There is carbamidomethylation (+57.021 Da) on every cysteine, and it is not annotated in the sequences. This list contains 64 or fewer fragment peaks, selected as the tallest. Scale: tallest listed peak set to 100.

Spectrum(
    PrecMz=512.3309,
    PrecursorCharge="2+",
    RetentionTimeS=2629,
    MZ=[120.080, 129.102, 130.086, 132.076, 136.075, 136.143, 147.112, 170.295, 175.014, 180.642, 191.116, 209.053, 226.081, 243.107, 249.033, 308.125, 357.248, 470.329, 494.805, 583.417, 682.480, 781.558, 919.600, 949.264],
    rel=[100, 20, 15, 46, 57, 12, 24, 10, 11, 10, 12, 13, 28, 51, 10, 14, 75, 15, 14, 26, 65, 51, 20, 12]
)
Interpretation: NQVVILPIK 0.99
PTMs: none; Precursor mass error: -1.5 ppm; Bonds covered: 6 of 8; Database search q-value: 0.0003; Protein's organism: Caenorhabditis elegans; Residues the ladder does not order: N1-Q2, P7-I8
Peak assignments:
m/z 129.102: y1-H2O
m/z 130.086: y1-NH3
m/z 147.112: y1
m/z 226.081: b2-NH3
m/z 243.107: b2
m/z 357.248: y3
m/z 470.329: y4
m/z 583.417: y5
m/z 682.480: y6
m/z 781.558: y7

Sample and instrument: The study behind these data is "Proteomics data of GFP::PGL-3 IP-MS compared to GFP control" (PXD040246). Organism: Caenorhabditis elegans. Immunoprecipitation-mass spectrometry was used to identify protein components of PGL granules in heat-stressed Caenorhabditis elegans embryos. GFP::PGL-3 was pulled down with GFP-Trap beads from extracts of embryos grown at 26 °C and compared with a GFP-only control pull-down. Sample conditions: material: embryos; treatment: heat stress (26 °C); extract: GFP-Trap immunoprecipitation. Digestion was done with trypsin. How were the spectra acquired? On Orbitrap Exploris 480, using HCD.